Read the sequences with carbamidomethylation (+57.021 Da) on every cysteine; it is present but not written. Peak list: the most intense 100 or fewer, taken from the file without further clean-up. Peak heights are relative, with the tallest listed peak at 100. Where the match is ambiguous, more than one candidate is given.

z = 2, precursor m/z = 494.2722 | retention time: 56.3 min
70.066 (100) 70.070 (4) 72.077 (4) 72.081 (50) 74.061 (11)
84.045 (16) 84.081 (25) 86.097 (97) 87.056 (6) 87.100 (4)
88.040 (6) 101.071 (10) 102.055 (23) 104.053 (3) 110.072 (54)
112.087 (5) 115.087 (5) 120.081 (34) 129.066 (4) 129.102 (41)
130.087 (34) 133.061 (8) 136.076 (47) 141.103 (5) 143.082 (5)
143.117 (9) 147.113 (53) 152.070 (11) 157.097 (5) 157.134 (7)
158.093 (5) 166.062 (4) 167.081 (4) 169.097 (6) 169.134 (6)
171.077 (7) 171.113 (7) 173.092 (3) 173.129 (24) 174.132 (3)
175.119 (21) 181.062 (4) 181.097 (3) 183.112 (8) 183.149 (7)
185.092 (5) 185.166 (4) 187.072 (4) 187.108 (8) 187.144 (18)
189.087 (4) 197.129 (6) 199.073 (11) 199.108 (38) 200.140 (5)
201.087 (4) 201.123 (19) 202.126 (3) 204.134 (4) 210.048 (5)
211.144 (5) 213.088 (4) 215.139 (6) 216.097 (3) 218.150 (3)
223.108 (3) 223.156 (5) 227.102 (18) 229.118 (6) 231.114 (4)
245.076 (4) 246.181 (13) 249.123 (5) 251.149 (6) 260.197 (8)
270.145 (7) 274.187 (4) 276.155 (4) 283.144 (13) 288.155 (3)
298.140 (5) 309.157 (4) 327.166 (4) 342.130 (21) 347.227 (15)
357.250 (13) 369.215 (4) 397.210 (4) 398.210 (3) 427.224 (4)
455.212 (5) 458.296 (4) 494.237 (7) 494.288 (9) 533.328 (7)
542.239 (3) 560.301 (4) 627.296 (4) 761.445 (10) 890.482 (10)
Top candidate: PEDISVTVK - high, 99%
Molecular formula: C43H74N10O16; Precursor mass error: +1.4 ppm; Share of listed intensity explained: 58%; Source protein: Probable clathrin heavy chain 1 (chc-1, P34574); Residues: 987-995; Organism: Caenorhabditis elegans; Neutral mass: 986.530 Da
Labelled peaks: Imm-P = 70.066, Imm-V = 72.081, Imm-T = 74.061, Imm-E-H2O = 84.045, Imm-K-NH3 = 84.081, Imm-L/I = 86.097, Imm-L/I 13C = 87.100, Imm-D = 88.040, Imm-E = 102.055, y1-H2O = 129.102, y1-NH3 = 130.087, y1 = 147.113, int. SV-H2O = 169.097, int. IS-CO = 173.129, int. IS-CO 13C = 174.132, int. IS-H2O = 183.112, int. SV = 187.108, a2 = 199.108, int. IS = 201.123, int. IS 13C = 202.126, y4-NH3^2 = 215.139, b2 = 227.102, int. DI = 229.118, int. ED = 245.076, y2 = 246.181, int. SVT-H2O = 270.145, int. SVT = 288.155, b3 = 342.130, y3 = 347.227, b4 = 455.212, y5 = 533.328, b5 = 542.239, y7 = 761.445, y8 = 890.482

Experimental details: Species in the dataset: Caenorhabditis elegans and Homo sapiens. The protease used was trypsin. Spectra were recorded on Q Exactive HF using HCD fragmentation.